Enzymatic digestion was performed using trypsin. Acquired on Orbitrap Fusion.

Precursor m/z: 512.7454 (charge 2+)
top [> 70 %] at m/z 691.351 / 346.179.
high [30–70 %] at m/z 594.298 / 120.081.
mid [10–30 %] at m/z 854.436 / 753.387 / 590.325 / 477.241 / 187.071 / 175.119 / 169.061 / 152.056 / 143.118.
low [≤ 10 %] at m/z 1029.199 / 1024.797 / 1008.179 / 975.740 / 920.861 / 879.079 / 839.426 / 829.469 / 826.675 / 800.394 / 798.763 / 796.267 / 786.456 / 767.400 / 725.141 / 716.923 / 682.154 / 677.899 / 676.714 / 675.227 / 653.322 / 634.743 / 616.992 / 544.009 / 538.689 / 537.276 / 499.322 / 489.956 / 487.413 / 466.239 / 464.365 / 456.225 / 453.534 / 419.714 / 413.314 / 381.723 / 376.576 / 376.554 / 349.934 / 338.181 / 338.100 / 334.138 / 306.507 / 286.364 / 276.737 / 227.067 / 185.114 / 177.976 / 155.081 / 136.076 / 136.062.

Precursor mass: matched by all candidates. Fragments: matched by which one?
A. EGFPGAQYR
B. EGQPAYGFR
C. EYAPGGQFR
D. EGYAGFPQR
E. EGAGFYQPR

A. Matches (b and y ions) = 10 for A, 3 for B, 1 for C, 4 for D and 3 for E.

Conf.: very strong
Explained peaks: 691.35 y6 | 346.18 y6²⁺ | 120.08 immonium F | 594.30 y5 | 169.06 b2-H2O | 187.07 b2 | 175.12 y1 | 419.71 y7²⁺ | 136.08 immonium Y | 155.08 internal PG | 338.18 y2 | 466.24 y3 | 537.28 y4 | 334.14 b3